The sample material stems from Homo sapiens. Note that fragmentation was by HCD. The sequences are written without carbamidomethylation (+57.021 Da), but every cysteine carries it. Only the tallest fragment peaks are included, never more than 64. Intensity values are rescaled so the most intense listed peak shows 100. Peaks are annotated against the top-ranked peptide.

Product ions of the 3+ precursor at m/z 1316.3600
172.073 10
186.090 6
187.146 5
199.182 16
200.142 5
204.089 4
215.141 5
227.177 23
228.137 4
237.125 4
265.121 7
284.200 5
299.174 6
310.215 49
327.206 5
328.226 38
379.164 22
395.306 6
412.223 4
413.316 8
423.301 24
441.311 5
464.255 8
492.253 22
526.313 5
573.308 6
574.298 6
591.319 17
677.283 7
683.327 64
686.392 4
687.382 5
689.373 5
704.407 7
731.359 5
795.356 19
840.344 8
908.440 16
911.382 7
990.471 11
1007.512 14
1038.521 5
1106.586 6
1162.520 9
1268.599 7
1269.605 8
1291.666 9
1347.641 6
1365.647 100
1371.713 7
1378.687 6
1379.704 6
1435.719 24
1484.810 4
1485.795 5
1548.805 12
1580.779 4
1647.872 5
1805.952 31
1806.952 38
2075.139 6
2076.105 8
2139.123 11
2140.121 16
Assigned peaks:
ion	m/z
y7	677.283
y8 +Y	840.344
y9 +A	911.382
y12 +PFL	1268.599
y13 +P	1365.647
y13²⁺	683.327
y17	1805.952
y13-H2O	1347.641
y14-NH3²⁺	731.359
int. GLL	284.200
int. IIT-H2O	310.215
int. IIT	328.226
int. IITI	441.311
int. PPFLAY	689.373
y12 iso1	1269.605
y17 iso1	1806.952
Peptide matches:
- WLIPGMDKGLLGMCVGEKRIITIPPFLAYGEDGDGK	low, 60%
Measured neutral mass: 3946.058 Da